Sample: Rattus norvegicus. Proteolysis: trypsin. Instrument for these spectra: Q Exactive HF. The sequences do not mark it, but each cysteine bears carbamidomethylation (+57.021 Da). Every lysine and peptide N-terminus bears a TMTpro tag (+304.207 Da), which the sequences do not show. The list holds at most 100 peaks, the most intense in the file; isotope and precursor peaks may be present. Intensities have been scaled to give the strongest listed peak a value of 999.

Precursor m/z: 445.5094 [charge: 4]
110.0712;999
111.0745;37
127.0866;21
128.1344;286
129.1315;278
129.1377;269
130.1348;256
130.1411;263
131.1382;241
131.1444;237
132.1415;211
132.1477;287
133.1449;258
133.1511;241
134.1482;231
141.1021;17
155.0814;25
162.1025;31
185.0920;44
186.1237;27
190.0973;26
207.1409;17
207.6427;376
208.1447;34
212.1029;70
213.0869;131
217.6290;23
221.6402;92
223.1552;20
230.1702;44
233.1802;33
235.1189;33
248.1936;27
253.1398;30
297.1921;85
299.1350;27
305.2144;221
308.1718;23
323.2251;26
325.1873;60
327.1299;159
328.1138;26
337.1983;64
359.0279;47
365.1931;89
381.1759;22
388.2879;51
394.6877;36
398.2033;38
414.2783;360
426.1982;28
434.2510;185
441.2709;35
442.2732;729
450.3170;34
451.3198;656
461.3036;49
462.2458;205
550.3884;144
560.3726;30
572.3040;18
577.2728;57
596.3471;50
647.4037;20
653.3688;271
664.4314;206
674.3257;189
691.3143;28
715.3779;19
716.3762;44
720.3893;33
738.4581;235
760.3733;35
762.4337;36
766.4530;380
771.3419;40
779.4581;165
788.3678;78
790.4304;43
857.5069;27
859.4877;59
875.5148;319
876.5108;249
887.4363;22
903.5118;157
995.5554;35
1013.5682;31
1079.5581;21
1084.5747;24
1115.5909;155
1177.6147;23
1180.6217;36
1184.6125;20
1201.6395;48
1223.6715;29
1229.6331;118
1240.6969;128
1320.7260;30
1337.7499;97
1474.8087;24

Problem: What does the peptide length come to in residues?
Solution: 11 residues long.

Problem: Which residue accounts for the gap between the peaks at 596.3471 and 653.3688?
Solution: The peaks are 57.0217 apart, matching glycine (G) with residue mass 57.0215.

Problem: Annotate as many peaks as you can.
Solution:
- immonium H, 110.0712
- b1, 442.2732
- y1, 451.3198
- b5, 766.4530
- a1, 414.2783
- a6, 875.5148
- tag reporter, 132.1477
- tag reporter, 128.1344
- tag reporter, 129.1315
- b4, 653.3688
- tag reporter, 129.1377
- tag reporter, 130.1411
- tag reporter, 133.1449
- tag reporter, 130.1348
- a6 13C, 876.5108
- tag reporter, 133.1511
- tag reporter, 131.1382
- tag reporter, 131.1444
- a5, 738.4581
- tag reporter, 134.1482
- tag ion, 305.2144
- tag reporter, 132.1415
- y3, 664.4314
- int PGGLH, 462.2458
- y4, 779.4581
- int PDN, 327.1299
- b6, 903.5118
- b8, 1115.5909
- y2, 550.3884
- int PD, 213.0869
- y9, 1240.6969
- b9, 1229.6331
- y10, 1337.7499
- b1++, 221.6402
- int GGLH, 365.1931
- int PGG, 212.1029
- int PGGL, 325.1873
- y5-NH3, 859.4877
- b3, 596.3471
- a9, 1201.6395
- int PD-CO, 185.0920
- immonium H 13C, 111.0745
- y4-NH3, 762.4337
- y6-H2O, 995.5554
- int HP, 235.1189
- y6, 1013.5682
- y10-NH3, 1320.7260
- y9-NH3, 1223.6715
- int PDNV, 426.1982
- int PG, 155.0814
- int GLH, 308.1718
- int PG-CO, 127.0866
- y3-NH3, 647.4037

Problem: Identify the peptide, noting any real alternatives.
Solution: HPGGLHPDNVK
How sure: secure, 99%
Runners-up: none close

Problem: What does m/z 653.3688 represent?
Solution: m/z 653.3688 is b4: the first 4 residues (HPGG), charge 1+.

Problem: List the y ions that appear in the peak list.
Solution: y1, y2, y3, y4, y6, y9 and y10.

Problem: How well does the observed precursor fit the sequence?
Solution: theoretical_mz=445.5094; error=0.0 ppm.